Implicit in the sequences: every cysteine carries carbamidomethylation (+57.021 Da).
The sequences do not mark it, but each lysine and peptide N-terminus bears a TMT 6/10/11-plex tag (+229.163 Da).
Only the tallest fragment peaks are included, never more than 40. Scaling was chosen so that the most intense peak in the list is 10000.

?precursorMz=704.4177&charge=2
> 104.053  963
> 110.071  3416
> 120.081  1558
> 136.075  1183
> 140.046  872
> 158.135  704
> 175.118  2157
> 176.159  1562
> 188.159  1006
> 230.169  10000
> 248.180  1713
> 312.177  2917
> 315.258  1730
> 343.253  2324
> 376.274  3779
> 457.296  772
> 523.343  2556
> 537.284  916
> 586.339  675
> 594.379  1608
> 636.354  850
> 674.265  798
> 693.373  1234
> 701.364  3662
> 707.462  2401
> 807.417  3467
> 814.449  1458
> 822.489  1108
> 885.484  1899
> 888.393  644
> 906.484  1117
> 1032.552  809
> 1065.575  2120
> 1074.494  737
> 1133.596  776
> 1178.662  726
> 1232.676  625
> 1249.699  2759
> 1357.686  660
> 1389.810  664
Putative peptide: INEDLAFK (99%)
Modified residues: only the fixed ones
Calculated mass: 1406.8175 Da
Precursor mass error: +2.4 ppm
Bonds covered: 7 of 7
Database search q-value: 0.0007
Neutral mass: 1406.821 Da
Order not shown by the fragments: none
Labelled peaks: 120.081 -> imm F, 230.169 -> tag ion, 315.258 -> a1+, 343.253 -> b1+, 376.274 -> y1+, 457.296 -> b2+, 523.343 -> y2+, 586.339 -> b3+, 594.379 -> y3+, 701.364 -> b4+, 707.462 -> y4+, 814.449 -> b5+, 822.489 -> y5+, 885.484 -> b6+, 1032.552 -> b7+, 1065.575 -> y7+

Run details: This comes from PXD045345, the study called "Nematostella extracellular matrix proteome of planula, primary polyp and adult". Derived from Nematostella vectensis. Sample details: material: decellularized mesoglea (extracellular matrix). Protease: trypsin. Source instrument: Q Exactive.